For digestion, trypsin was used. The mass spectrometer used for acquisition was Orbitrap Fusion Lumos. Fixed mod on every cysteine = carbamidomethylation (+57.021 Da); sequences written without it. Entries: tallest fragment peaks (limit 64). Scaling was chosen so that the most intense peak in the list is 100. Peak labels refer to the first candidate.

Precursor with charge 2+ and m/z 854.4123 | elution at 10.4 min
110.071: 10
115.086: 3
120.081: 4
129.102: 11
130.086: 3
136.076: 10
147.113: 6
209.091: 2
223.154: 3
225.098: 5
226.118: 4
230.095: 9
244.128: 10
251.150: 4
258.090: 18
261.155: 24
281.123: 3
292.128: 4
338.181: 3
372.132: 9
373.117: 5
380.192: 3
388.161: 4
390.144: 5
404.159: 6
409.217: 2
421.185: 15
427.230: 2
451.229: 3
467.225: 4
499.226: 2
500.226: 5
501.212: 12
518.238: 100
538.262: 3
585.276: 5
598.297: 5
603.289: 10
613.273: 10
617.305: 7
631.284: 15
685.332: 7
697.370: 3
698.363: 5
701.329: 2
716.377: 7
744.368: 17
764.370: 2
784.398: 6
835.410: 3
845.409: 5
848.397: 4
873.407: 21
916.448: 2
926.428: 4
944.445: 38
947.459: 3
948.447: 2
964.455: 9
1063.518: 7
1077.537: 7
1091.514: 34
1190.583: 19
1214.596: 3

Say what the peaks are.
147.113 y1 +K, 261.155 y2 +N, 421.185 y3 +C, 518.238 y4 +P, 617.305 y5 +V, 764.370 y6 +F, 835.410 y7 +A, 964.455 y8 +E, 1077.537 y9 +L, 1214.596 y10 +H, 244.128 b3 +SGV, 631.284 b6 +YSH, 744.368 b7 +L, 873.407 b8 +E, 944.445 b9 +A, 1091.514 b10 +F, 1190.583 b11 +V, 129.102 y1-H2O, 130.086 y1-NH3, 404.159 y3-NH3, 500.226 y4-H2O, 501.212 y4-NH3, 226.118 b3-H2O, 613.273 b6-H2O, 926.428 b9-H2O, 603.289 a6, 916.448 a9, 1063.518 a10, 845.409 precursor-H2O++, 223.154 internal HL-CO, 225.098 internal SH, 230.095 internal PC-CO, 251.150 internal HL, 258.090 internal PC, 338.181 internal SHL, 372.132 internal PCN, 380.192 internal HLE, 388.161 internal YSH, 451.229 internal HLEA, 467.225 internal SHLE, 110.071 imm H, 120.081 imm F, 136.076 imm Y

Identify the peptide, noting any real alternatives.
SGVYSHLEAFVPCNK (0.99)

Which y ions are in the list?
y1, y2, y3, y4, y5, y6, y7, y8, y9 and y10.

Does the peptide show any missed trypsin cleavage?
No missed sites.

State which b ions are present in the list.
b3, b6, b7, b8, b9, b10 and b11.